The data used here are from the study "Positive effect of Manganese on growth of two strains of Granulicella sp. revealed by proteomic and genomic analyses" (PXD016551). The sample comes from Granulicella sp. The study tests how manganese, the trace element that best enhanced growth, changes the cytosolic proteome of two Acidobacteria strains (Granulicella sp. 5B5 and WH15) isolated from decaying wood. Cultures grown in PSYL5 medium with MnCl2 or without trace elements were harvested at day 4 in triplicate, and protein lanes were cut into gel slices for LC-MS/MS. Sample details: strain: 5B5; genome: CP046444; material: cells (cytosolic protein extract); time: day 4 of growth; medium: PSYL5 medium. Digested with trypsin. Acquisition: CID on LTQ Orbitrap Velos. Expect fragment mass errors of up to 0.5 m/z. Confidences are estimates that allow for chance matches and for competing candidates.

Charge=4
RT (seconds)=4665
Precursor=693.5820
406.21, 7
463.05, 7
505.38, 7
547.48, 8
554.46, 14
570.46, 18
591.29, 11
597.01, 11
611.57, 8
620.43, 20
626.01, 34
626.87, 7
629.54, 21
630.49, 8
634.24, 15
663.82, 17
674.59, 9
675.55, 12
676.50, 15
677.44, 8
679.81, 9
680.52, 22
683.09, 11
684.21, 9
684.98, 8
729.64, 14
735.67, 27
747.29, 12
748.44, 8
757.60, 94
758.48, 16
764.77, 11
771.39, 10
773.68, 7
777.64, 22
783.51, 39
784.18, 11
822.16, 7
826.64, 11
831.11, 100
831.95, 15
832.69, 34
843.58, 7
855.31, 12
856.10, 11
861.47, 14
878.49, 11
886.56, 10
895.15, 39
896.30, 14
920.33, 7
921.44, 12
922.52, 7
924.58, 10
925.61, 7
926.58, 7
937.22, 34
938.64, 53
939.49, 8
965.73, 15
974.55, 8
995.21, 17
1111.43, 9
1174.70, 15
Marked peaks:
570.46 y10++
757.60 y13++
505.38 y13+++
831.11 y14++
554.46 y14+++
895.15 y15++
938.64 y16++
626.01 y16+++
995.21 y17++
663.82 y17+++
735.67 y19+++
1174.70 y21++
832.69 y22+++
1111.43 b10
406.21 b3-H2O
878.49 b8-H2O
783.51 b7 or y21+++
924.58 y8 or b16++
Suggested sequence: EFFGSSQLSQFMDQTNPLSEITHK
Reliability: very strong, 99%
Theoretical neutral mass: 2770.2908 Da | Error: +2.9 ppm | Backbone bonds with an ion: 9 of 23 | Measured neutral mass: 2770.299 Da | Residues the ladder does not order: E1-F2, G4-S5, S6-Q7, M12-Q14, T15-K24